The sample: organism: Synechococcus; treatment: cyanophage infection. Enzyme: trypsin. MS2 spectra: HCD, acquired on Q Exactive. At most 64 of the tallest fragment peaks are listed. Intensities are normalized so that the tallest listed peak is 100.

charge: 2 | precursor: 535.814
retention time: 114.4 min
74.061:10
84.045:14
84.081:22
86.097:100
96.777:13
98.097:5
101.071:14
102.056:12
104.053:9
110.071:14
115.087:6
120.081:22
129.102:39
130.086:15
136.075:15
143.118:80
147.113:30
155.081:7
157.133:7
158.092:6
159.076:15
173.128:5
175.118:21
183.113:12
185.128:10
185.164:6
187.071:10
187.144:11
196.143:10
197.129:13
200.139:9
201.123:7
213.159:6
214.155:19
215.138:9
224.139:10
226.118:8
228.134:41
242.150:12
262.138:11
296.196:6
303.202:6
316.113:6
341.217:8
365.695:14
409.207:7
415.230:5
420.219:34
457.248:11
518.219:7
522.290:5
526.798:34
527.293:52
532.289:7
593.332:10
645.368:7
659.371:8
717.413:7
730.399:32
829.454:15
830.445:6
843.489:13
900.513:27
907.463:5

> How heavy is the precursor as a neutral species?
The expression (m/z − 1.00728) × 2 evaluates to 1069.613 Da.

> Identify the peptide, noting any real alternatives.
(+57.02)-IGIAADAVGVK
Assignment confidence: fairly high, 85%
Also possible: other (very low, 15%)

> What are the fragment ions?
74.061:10 [n/a]
84.045:14 [n/a]
84.081:22 [imm. K-NH3]
86.097:100 [imm. L/I]
96.777:13 [n/a]
98.097:5 [n/a]
101.071:14 [n/a]
102.056:12 [n/a]
104.053:9 [n/a]
110.071:14 [n/a]
115.087:6 [n/a]
120.081:22 [n/a]
129.102:39 [y1-H2O+]
130.086:15 [y1-NH3+]
136.075:15 [n/a]
143.118:80 [a1+]
147.113:30 [y1+]
155.081:7 [n/a]
157.133:7 [int(IA-CO)]
158.092:6 [n/a]
159.076:15 [int(AD-CO)]
173.128:5 [n/a]
175.118:21 [n/a]
183.113:12 [n/a]
185.128:10 [int(IA)]
185.164:6 [n/a]
187.071:10 [int(AD)]
187.144:11 [n/a]
196.143:10 [n/a]
197.129:13 [n/a]
200.139:9 [a2+]
201.123:7 [n/a]
213.159:6 [n/a]
214.155:19 [n/a]
215.138:9 [n/a]
224.139:10 [n/a]
226.118:8 [n/a]
228.134:41 [b2+]
242.150:12 [int(GIA)]
262.138:11 [n/a]
296.196:6 [n/a]
303.202:6 [y3+]
316.113:6 [n/a]
341.217:8 [b3+]
365.695:14 [n/a]
409.207:7 [n/a]
415.230:5 [n/a]
420.219:34 [n/a]
457.248:11 [n/a]
518.219:7 [n/a]
522.290:5 [n/a]
526.798:34 [n/a]
527.293:52 [n/a]
532.289:7 [n/a]
593.332:10 [n/a]
645.368:7 [n/a]
659.371:8 [y7+]
717.413:7 [n/a]
730.399:32 [n/a]
829.454:15 [n/a]
830.445:6 [n/a]
843.489:13 [y9+]
900.513:27 [y10+]
907.463:5 [n/a]

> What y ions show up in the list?
y1, y3, y7, y9 and y10.

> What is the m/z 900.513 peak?
The ion observed at m/z 900.513 is y10+. It represents the last 10 residues (GIAADAVGVK), charge 1+.

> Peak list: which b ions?
b2 and b3.

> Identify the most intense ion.
m/z 86.097, ion imm. L/I, the immonium ion of leucine or isoleucine.